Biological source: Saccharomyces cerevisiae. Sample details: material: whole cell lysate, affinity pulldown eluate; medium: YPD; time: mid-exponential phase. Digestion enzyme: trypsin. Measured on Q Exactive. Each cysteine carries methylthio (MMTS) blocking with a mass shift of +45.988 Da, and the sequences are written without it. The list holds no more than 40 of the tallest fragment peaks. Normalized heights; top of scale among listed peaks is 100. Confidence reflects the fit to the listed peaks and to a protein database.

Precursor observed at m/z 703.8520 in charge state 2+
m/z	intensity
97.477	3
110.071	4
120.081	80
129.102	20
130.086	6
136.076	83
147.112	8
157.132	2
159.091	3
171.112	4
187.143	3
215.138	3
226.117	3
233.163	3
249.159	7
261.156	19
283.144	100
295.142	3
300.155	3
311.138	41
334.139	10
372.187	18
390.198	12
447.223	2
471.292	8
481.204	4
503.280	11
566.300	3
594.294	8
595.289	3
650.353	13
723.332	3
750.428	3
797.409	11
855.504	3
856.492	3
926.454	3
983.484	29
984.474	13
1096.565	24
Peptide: FYLGEFFIENK
Estimated probability: 0.99
Modifications: none | Molecular formula: C70H95N13O18 | Calculated monoisotopic mass: 1405.6918 Da | Intensity explained: 87% | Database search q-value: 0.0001 | Protein: Intermembrane lipid transfer protein VPS13 (VPS13, Q07878) | Location: 1242-1252 | Protein's organism: Saccharomyces cerevisiae | Observed mass: 1405.689 Da | Residues the ladder does not order: F1-Y2
Peak annotations: 120.081 (imm(F)) | 129.102 (y1-H2O) | 130.086 (y1-NH3) | 136.076 (imm(Y)) | 147.112 (y1) | 171.112 (int(LG)) | 261.156 (y2) | 283.144 (a2) | 295.142 (int(FF)) | 300.155 (int(LGE)) | 311.138 (b2) | 334.139 (int(GEF)) | 372.187 (y3-H2O) | 390.198 (y3) | 447.223 (int(LGEF)) | 481.204 (int(GEFF)) | 503.280 (y4) | 650.353 (y5) | 797.409 (y6) | 926.454 (y7) | 983.484 (y8) | 1096.565 (y9)